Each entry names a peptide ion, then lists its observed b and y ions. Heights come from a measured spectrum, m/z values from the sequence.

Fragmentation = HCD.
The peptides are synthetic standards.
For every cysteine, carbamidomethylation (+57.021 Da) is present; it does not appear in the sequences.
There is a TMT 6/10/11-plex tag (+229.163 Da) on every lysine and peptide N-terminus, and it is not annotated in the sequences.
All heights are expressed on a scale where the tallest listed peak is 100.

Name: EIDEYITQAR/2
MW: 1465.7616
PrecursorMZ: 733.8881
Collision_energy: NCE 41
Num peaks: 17
175.119 64 y1
246.156 12 y2
359.213 54 b1
374.215 8 y3
472.297 15 b2
475.262 11 y4
587.324 71 b3
588.346 14 y5
716.366 100 b4
751.410 21 y6
879.430 61 b5
880.452 61 y7
992.514 12 b6
995.479 11 y8
1093.562 4 b7
1108.563 15 y9
1292.657 9 b9

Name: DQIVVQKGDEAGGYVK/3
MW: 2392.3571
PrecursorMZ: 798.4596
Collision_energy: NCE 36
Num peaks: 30
345.197 52 b1
376.276 77 y1
473.256 50 b2
475.344 20 y2
586.340 53 b3
635.400 19 b7++
638.407 8 y3
663.911 9 b8++
685.408 59 b4
695.429 15 y4
721.424 100 b9++
741.422 23 y10++
752.450 34 y5
784.477 43 b5
785.946 37 b10++
805.451 24 y11++
821.464 20 b11++
823.488 35 y6
849.975 12 b12++
854.985 32 y12++
878.486 20 b13++
904.520 39 y13++
912.535 21 b6
952.530 49 y7
960.017 26 b14++
961.062 21 y14++
1009.552 17 b15++
1025.091 24 y15++
1067.557 9 y8
1124.578 39 y9

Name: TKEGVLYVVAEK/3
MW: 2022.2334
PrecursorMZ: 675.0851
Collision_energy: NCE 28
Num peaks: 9
487.308 1 b5++
505.318 1 y2
543.850 3 b6++
576.355 3 y3
625.381 4 b7++
674.916 7 b8++
675.424 100 y4
724.450 3 b9++
759.968 1 b10++

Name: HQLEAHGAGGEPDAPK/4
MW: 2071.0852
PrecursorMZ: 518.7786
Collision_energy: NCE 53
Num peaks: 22
184.118 1 b1++
237.168 46 y2++
248.147 13 b2++
304.690 8 b3++
315.842 3 b6+++
334.849 2 b7+++
367.229 31 b1
369.211 18 b4++
376.276 100 y1
404.729 10 b5++
473.259 11 b6++
473.328 60 y2
495.288 28 b2
501.770 21 b7++
537.288 4 b8++
544.366 4 y3
565.799 4 b9++
594.310 3 b10++
608.372 12 b3
659.393 1 y4
737.414 30 b4
808.451 24 b5

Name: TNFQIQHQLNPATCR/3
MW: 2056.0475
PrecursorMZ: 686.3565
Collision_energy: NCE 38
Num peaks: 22
175.119 18 y1
302.647 2 y5++
331.218 9 b1
335.150 6 y2
436.197 8 y3
445.261 49 b2
507.234 5 y4
548.769 5 y9++
549.798 20 b7++
592.329 41 b3
604.287 69 y5
613.828 22 b8++
670.370 3 b9++
718.330 38 y6
720.388 100 b4
727.391 5 b10++
831.414 46 y7
833.472 42 b5
959.473 27 y8
961.530 47 b6
1096.532 16 y9
1224.590 5 y10

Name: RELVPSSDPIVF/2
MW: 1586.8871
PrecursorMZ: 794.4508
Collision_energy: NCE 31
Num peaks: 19
166.086 4 y1
265.155 8 y2
456.279 2 b6++
475.292 7 y4
499.795 1 b7++
515.314 3 b2
557.309 100 b8++
605.835 46 b9++
628.398 3 b3
662.377 52 b10++
711.911 24 b11++
727.466 16 b4
861.435 4 y8
911.551 1 b6
998.583 3 b7
1113.610 41 b8
1210.663 2 b9
1323.747 13 b10
1422.815 1 b11

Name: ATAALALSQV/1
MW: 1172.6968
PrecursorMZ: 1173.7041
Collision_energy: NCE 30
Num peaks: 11
246.145 1 y2
301.207 10 b1
333.177 2 y3
402.255 12 b2
473.292 25 b3
544.329 64 b4
657.413 75 b5
728.450 100 b6
841.534 49 b7
928.567 20 b8
1056.625 7 b9

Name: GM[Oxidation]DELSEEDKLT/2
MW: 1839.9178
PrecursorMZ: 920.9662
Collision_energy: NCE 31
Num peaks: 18
287.192 7 b1
549.254 22 b3
590.407 100 y3
678.297 11 b4
705.434 19 y4
791.381 11 b5
804.895 33 b10++
834.477 22 y5
861.437 56 b11++
878.413 7 b6
963.520 19 y6
1007.455 7 b7
1050.552 26 y7
1136.498 4 b8
1163.636 19 y8
1251.525 33 b9
1292.678 52 y9
1407.705 15 y10

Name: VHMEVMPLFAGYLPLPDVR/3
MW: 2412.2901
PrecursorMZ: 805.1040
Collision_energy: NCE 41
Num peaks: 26
175.119 20 y1
233.652 4 b2++
274.187 100 y2
299.173 11 b3++
329.239 13 b1
363.694 82 b4++
413.228 82 b5++
466.298 44 b2
478.748 17 b6++
486.267 15 y4
527.275 13 b7++
583.817 4 b8++
597.338 16 b3
599.351 3 y5
696.404 45 y6
726.381 46 b4
809.488 7 y7
825.449 38 b5
956.490 30 b6
972.551 5 y8
1029.573 14 y9
1053.542 2 b7
1100.610 8 y10
1166.626 3 b8
1247.678 4 y11
1457.815 2 y13

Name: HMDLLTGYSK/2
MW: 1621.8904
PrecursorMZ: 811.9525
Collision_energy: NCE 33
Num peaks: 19
367.229 62 b1
376.276 45 y1
463.308 28 y2
498.270 24 b2
499.271 3 b7++
613.297 100 b3
626.371 10 y3
683.393 38 y4
726.381 31 b4
784.440 55 y5
839.465 31 b5
897.524 28 y6
940.512 10 b6
997.534 3 b7
1010.608 45 y7
1125.635 21 y8
1160.597 7 b8
1247.629 7 b9
1256.676 28 y9

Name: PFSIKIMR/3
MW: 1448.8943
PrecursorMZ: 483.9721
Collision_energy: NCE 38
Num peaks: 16
175.119 74 y1
306.159 6 y2
388.754 3 y4++
419.243 4 y3
445.296 4 y5++
474.291 11 b2
488.812 9 y6++
516.336 100 b5++
561.323 17 b3
562.347 13 y7++
572.878 50 b6++
638.399 39 b7++
674.407 6 b4
776.501 4 y4
976.617 5 y6
1123.686 5 y7

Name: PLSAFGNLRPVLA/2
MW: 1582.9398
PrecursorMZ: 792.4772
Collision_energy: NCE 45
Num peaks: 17
203.139 25 y2
327.223 16 b1
399.260 18 y4
440.307 45 b2
527.339 100 b3
555.361 10 y5
593.351 16 b9++
598.376 98 b4
668.445 14 y6
745.445 31 b5
802.466 44 b6
839.510 17 y8
916.509 69 b7
986.578 29 y9
1029.593 24 b8
1057.615 14 y10
1144.647 17 y11